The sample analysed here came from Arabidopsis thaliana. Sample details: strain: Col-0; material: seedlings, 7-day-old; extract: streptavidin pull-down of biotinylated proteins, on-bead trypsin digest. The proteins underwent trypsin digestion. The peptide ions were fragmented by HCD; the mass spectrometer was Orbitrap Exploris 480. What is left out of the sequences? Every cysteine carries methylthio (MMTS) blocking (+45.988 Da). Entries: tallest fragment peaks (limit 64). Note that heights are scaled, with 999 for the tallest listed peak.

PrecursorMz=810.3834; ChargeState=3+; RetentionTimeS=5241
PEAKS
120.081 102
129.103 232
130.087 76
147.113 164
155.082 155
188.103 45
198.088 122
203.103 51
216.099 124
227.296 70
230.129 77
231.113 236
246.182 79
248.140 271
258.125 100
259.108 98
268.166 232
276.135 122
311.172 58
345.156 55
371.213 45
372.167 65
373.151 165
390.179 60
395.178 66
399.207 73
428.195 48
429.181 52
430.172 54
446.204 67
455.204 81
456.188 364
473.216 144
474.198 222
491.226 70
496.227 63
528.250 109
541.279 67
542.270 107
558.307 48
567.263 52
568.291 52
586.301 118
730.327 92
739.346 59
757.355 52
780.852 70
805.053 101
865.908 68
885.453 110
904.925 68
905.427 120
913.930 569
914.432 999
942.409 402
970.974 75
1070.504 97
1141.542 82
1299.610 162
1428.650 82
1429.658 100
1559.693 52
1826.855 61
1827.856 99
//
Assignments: 147.11 y1, 246.18 y2, 395.18 y3, 496.23 y4, 567.26 y5, 730.33 y6, 942.41 y8, 1070.50 y9, 1141.54 y10, 1299.61 y12, 1428.65 y13, 259.11 b2, 373.15 b3, 474.20 b4, 129.10 y1-H2O, 130.09 y1-NH3, 456.19 b4-H2O, 231.11 a2, 345.16 a3, 446.20 a4, 268.17 IPG internal, 120.08 Imm-F, 1429.66 y13 M+1
Assignment: (-17.03)-QFNTIPGLM(+15.99)EGTAKPDYATCVK
How sure: 0.45
Other contenders: (-17.03)-QFNTIP(+15.99)GLMEGTAKPDYATCVK, 0.40
Too few site-determining ions to place the modification firmly.
Measured neutral mass: 2428.128 Da